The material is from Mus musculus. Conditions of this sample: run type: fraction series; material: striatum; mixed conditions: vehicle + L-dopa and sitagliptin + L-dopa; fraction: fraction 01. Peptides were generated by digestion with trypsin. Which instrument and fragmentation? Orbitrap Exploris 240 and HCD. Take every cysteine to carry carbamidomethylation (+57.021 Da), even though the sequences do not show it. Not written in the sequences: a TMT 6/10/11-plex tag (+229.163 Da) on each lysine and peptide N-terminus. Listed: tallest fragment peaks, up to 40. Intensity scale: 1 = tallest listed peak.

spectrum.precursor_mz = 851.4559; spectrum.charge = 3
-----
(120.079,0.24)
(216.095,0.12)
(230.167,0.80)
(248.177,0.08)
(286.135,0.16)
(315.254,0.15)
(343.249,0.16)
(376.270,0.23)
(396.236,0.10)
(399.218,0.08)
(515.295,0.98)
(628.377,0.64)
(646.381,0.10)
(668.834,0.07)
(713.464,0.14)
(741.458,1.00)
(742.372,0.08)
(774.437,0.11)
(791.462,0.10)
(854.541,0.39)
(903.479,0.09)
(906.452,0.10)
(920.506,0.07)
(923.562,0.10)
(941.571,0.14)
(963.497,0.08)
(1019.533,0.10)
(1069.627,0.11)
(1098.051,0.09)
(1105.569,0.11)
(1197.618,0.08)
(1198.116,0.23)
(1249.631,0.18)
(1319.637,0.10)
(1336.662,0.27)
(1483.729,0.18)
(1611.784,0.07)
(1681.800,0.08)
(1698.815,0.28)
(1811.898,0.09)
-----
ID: LGDLLISQFSGSNAEQMRK
Conf.: 99%
Modified residues: only the fixed ones | Formula: C105[13C]8H188N28[15N]2O34S | Protein: Rho guanine nucleotide exchange factor 2 (Arhgef2, Q60875) | Residues: 319-337 | Species: Mus musculus | Precursor neutral mass: 2551.346 Da | Order not shown by the fragments: G2-D3, G11-A14, Q16-R18
Peak annotations:
120.079  imm F
216.095  int SQ
230.167  tag ion
286.135  int GDL
315.254  a1
343.249  b1
376.270  y1
396.236  y4++
399.218  int GDLL
515.295  b3
628.377  b4
646.381  y3-NH3
668.834  y10++
713.464  a5
741.458  b5
742.372  y11++
774.437  y4-NH3
791.462  y4
854.541  b6
903.479  y5-NH3
906.452  y14++
920.506  y5
923.562  b7-H2O
941.571  b7
1019.533  y16++
1069.627  b8
1249.631  y9
1319.637  y10-NH3
1336.662  y10
1483.729  y11
1611.784  y12
1681.800  y13-NH3
1698.815  y13
1811.898  y14